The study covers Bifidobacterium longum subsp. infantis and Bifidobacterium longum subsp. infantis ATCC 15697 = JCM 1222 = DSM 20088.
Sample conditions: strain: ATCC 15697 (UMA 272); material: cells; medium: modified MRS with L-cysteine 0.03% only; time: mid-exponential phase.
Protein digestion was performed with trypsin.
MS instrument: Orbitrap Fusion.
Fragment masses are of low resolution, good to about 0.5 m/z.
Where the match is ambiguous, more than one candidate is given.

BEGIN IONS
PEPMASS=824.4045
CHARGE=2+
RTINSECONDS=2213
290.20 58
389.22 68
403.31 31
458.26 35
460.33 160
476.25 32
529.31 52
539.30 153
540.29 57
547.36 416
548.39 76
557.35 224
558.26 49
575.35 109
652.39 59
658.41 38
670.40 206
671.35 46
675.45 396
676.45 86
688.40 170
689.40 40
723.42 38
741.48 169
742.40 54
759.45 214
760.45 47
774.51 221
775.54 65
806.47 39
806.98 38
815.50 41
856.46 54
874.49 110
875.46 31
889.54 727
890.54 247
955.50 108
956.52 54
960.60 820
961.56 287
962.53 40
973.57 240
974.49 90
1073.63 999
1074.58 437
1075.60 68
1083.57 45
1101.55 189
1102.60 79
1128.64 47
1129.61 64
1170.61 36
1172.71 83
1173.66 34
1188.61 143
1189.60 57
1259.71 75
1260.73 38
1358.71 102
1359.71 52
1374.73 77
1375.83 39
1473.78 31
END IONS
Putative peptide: SWDSVLADVQSGIDR (confidence 99%)
Modifications: none
Formula: C70H110N20O26
Monoisotopic mass: 1646.7900 Da
Share of listed intensity explained: 92%
Bond coverage: 13 of 14
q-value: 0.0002
Protein match: Transaldolase (tal, B7GQV5)
Location: 350-364
Taxon: Bifidobacterium longum
Measured neutral mass: 1646.794 Da
Stretches of unproven order: S1-W2
Labelled peaks:
290.20: y2
389.22: b3
403.31: y3
458.26: b4-H2O
460.33: y4
476.25: b4
529.31: y5-H2O
547.36: y5
548.39: y5 M+1
557.35: b5-H2O
575.35: b5
658.41: y6-NH3
670.40: b6-H2O
675.45: y6
676.45: y6 M+1
688.40: b6
689.40: b6 M+1
741.48: b7-H2O
742.40: b7-H2O M+1
759.45: b7
760.45: b7 M+1
774.51: y7
775.54: y7 M+1
815.50: precursor-H2O^2
856.46: b8-H2O
874.49: b8
875.46: b8 M+1
889.54: y8
890.54: y8 M+1
955.50: b9-H2O
960.60: y9
961.56: y9 M+1
973.57: b9
974.49: b9 M+1
1073.63: y10
1074.58: y10 M+1
1083.57: b10-H2O
1101.55: b10
1102.60: b10 M+1
1170.61: b11-H2O
1172.71: y11
1173.66: y11 M+1
1188.61: b11
1189.60: b11 M+1
1259.71: y12
1260.73: y12 M+1
1358.71: b13
1359.71: b13 M+1
1374.73: y13
1375.83: y13 M+1
1473.78: b14